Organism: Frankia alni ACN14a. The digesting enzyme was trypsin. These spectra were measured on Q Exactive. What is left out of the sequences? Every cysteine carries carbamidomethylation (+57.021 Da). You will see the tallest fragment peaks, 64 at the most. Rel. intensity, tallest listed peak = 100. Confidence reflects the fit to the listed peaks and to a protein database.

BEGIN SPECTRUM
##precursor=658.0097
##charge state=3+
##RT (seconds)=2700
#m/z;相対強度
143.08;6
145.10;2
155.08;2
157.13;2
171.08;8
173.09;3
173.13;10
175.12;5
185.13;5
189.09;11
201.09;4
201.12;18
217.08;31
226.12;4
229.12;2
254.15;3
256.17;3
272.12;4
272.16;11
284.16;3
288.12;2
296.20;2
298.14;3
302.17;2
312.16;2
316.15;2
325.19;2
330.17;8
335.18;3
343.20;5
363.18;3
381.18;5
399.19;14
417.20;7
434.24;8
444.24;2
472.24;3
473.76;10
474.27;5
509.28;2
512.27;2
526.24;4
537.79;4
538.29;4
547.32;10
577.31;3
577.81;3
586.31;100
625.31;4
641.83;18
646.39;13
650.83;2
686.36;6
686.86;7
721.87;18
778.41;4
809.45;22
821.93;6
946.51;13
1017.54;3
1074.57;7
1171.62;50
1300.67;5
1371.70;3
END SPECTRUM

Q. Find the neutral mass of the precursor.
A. 1971.007 Da, which is the difference m/z − 1.00728 multiplied by 3.

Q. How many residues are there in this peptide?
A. Its length is 19 residues.

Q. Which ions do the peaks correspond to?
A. 175.12 -> y1 | 434.24 -> y4 | 547.32 -> y5 | 646.39 -> y6 | 809.45 -> y7 | 946.51 -> y8 | 473.76 -> y8^2 | 1017.54 -> y9 | 509.28 -> y9^2 | 1074.57 -> y10 | 537.79 -> y10^2 | 1171.62 -> y11 | 586.31 -> y11^2 | 1300.67 -> y12 | 650.83 -> y12^2 | 1371.70 -> y13 | 686.36 -> y13^2 | 721.87 -> y14^2 | 778.41 -> y15^2 | 821.93 -> y16^2 | 217.08 -> b2 | 330.17 -> b3 | 417.20 -> b4 | 577.31 -> y11-H2O^2 | 641.83 -> y12-H2O^2 | 312.16 -> b3-H2O | 399.19 -> b4-H2O | 512.27 -> b5-H2O | 189.09 -> a2 | 302.17 -> a3 | 143.08 -> internal-AA | 155.08 -> internal-PG | 157.13 -> internal-LA-CO | 173.13 -> internal-IS-CO | 185.13 -> internal-LA | 201.12 -> internal-IS | 226.12 -> internal-PGA | 229.12 -> internal-DI | 254.15 -> internal-SLA-H2O | 256.17 -> internal-LAA | 272.12 -> internal-AAE | 272.16 -> internal-SLA | 298.14 -> internal-AEP | 316.15 -> internal-DIS | 343.20 -> internal-SLAA | 363.18 -> internal-PGAH | 526.24 -> internal-PGAHY | 625.31 -> internal-PGAHYV | 538.29 -> y10^2 isotope | 577.81 -> y11-H2O^2 isotope | 686.86 -> y13^2 isotope

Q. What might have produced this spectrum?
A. {"TDISLAAEPGAHYVLASTR": "99%"}

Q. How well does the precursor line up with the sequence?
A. The calculated m/z comes out at 658.0093, for an error of +0.6 ppm.

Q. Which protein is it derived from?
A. MPN domain-containing protein (FRAAL1498, Q0RQM0), residues 91 to 109.